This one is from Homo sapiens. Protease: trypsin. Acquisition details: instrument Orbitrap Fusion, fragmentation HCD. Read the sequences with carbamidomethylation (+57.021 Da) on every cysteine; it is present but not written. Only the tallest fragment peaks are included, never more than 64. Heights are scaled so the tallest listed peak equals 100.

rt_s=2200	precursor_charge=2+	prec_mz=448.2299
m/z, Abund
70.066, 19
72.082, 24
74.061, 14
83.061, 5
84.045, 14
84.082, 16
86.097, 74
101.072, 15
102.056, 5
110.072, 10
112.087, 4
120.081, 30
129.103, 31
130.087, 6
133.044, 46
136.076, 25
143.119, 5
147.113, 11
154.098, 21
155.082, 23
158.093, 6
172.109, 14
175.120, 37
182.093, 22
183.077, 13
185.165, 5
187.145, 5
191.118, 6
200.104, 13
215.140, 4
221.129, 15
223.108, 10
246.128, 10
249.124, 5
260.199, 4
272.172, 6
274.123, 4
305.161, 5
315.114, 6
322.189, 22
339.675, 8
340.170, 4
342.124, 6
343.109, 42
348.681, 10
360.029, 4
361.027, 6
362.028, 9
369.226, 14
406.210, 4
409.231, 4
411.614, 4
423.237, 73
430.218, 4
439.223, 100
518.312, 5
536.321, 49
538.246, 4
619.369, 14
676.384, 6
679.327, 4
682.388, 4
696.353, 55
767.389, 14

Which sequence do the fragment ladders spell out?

The precursor at m/z 448.2299, charge 2+, has a neutral mass of 894.445 Da.

Reading the y ions from the C-terminus, with water plus a proton (19.018) as the start:
y1 175.120: +156.102 = R
y2 322.189: +147.069 = F
y3 423.237: +101.048 = T
y4 536.321: +113.084 = L/I
y5 696.353: +160.032 = C(+57.02)
y6 767.389: +71.036 = A
What is left from the last y ion to MH+: 128.06 = Q

QACLTFR is the matched peptide, and its calculated mass is 894.438 Da. The steps do not tell L from I, so the letters chosen there are not shown by the ladders.

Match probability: 0.99
Ions assigned:
y1 175.120
y2 322.189
y3 423.237
y4 536.321
y5 696.353
y5++ 348.681
y6 767.389
b2 200.104
y1-NH3 158.093
y2-NH3 305.161
y3-NH3 406.210
y4-H2O 518.312
y5-NH3 679.327
y5-H2O++ 339.675
y5-NH3++ 340.170
b2-H2O 182.093
b2-NH3 183.077
b3-H2O 342.124
b3-NH3 343.109
a1 101.072
a2 172.109
precursor-H2O++ 439.223
int LT-CO 187.145
int LT 215.140
int TF-CO 221.129
int CL-CO 246.128
int TF 249.124
int CL 274.123
imm T 74.061
imm Q-NH3 84.045
imm L/I 86.097
imm R-NH3 112.087
imm F 120.081
imm C(cam) 133.044